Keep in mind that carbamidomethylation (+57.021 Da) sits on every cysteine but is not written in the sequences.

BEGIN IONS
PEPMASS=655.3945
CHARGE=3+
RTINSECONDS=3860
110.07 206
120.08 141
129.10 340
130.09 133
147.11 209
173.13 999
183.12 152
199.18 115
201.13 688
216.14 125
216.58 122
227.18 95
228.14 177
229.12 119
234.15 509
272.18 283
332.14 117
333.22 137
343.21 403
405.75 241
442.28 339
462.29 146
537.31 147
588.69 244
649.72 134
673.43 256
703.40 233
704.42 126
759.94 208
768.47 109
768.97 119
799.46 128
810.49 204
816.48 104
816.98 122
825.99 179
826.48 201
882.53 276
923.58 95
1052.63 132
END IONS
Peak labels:
ion	m/z
y1 +K	147.11
y2 +S	234.15
y3 +V	333.22
y6 +NLL	673.43
y7 +H	810.49
y7 2+	405.75
y8 +L	923.58
y8 2+	462.29
y9 +E	1052.63
y12 2+ +ELI	704.42
y13 2+ +K	768.47
y14 2+ +D	825.99
y15 2+ +L	882.53
y15 3+	588.69
b2 +SL	201.13
b7	799.46
b12 2+	703.40
b13 2+ +L	759.94
b14 2+ +L	816.48
y1-H2O	129.10
y1-NH3	130.09
y2-H2O	216.14
y14-H2O 2+	816.98
b2-H2O	183.12
a2	173.13
precursor-NH3 3+	649.72
int LL-CO	199.18
int LL	227.18
int NL	228.14
int LD	229.12
Imm-H	110.07
y13 2+ iso1	768.97
y14 2+ iso1	826.48
Candidates, best first:
* SLLDKELIELHNLLVSK (0.99)
Elemental formula: C89H154N22O27
Calculated monoisotopic mass: 1963.1354 Da
Bond coverage: 14 of 16
Protein: Glutamyl-tRNA(Gln) amidotransferase subunit A (gatA, A0AAW9K2H9)
Precursor neutral mass: 1963.162 Da
Order not shown by the fragments: S1-L2, E6-L7

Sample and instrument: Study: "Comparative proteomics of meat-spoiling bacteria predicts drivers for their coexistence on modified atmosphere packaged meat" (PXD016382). Conditions of this sample: material: bacterial cells; medium: meat simulation medium; time: exponential growth phase. Digestion: trypsin. Instrument and fragmentation method: Q Exactive HF-X, HCD.